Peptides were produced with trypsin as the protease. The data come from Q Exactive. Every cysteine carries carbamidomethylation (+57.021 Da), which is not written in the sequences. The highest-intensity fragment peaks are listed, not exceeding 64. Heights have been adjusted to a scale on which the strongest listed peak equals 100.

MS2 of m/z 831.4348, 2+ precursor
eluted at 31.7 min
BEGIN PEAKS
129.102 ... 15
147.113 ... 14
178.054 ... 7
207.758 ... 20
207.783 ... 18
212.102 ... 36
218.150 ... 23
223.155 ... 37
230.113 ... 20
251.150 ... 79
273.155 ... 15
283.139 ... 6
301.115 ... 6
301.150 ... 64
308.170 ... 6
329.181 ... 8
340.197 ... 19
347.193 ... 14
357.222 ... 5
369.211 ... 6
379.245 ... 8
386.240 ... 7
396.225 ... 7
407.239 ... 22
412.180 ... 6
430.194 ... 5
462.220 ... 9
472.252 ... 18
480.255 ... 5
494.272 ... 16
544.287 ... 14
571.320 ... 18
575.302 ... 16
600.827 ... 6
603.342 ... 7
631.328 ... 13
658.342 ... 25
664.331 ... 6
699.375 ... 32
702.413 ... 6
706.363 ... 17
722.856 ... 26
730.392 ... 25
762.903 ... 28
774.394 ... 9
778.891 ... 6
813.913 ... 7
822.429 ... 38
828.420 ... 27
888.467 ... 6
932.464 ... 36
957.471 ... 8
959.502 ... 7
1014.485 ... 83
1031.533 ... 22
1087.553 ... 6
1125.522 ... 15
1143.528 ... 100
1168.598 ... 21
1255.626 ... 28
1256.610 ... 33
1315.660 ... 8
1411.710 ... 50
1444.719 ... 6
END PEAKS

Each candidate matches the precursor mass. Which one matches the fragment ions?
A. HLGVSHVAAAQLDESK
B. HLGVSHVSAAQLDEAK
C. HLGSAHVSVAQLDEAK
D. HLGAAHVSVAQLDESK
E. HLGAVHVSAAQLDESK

B
Count the b and y ions that match: 15 for A, 29 for B, 21 for C, 7 for D and 7 for E.

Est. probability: 99%
Fragment assignments: 251.150 -> b2; 1411.710 -> y14; 822.429 -> prec-H2O^2; 223.155 -> a2; 212.102 -> SAA-H2O internal; 932.464 -> y9; 1255.626 -> y12; 762.903 -> y15^2; 828.420 -> y8-NH3; 722.856 -> b14^2; 730.392 -> b7; 658.342 -> b13^2; 218.150 -> y2; 407.239 -> b4; 1031.533 -> y10; 1168.598 -> y11; 230.113 -> SAA internal; 706.363 -> y14^2; 575.302 -> y5; 494.272 -> b5; 129.102 -> y1-H2O; 347.193 -> y3; 147.113 -> y1; 544.287 -> b11^2; 631.328 -> b6; 774.394 -> y7; 462.220 -> y4; 329.181 -> y3-H2O; 379.245 -> a4; 1315.660 -> b13; 959.502 -> b10; 1087.553 -> b11; 308.170 -> b3; 888.467 -> b9; 600.827 -> b12^2; 1444.719 -> b14; 480.255 -> b10^2